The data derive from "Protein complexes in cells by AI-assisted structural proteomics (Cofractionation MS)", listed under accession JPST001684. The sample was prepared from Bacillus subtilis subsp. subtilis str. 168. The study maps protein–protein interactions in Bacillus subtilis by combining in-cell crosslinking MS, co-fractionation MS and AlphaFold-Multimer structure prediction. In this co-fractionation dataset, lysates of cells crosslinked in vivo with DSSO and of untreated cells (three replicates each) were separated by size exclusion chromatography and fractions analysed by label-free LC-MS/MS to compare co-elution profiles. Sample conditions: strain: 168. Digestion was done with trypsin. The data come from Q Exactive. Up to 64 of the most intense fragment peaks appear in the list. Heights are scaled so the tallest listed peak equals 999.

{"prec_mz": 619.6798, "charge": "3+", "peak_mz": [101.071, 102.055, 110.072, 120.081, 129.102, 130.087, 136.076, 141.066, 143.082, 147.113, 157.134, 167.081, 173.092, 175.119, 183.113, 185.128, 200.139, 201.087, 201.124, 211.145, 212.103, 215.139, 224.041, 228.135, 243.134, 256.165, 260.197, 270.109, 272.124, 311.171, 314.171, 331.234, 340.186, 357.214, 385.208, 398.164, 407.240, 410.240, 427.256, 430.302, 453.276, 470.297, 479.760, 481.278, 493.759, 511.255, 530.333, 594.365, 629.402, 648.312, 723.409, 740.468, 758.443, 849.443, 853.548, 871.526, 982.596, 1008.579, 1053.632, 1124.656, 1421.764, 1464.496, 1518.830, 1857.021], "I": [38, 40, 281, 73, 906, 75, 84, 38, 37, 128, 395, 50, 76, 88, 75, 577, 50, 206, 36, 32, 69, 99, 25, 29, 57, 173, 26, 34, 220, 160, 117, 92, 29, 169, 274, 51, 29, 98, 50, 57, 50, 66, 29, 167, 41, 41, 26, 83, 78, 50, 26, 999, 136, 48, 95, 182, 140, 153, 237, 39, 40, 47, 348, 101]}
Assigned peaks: {"immonium Q": 101.071, "immonium E": 102.055, "immonium H": 110.072, "y1": 175.119, "a2": 183.113, "y7-H2O++": 427.256, "b9++": 493.759, "y4": 530.333, "y5": 629.402, "y6": 758.443, "b8": 849.443, "y7": 871.526, "y8": 1008.579, "y12": 1421.764, "y13": 1518.830, "p": 1857.021}
Ranked matches:
1. (pyro)-QVKPGDQLHLEVEIIR, 0.99
Mods: cyclisation to pyroglutamate on the N-terminus
Calculated monoisotopic mass: 1856.0156 Da
Precursor mass error: +1.1 ppm
Bonds covered: 8 of 15
Source protein: 3-hydroxyacyl-[acyl-carrier-protein] dehydratase FabZ (fabZ, P94584)
Residues the ladder does not order: Q1-K3, G5-L8, E13-I15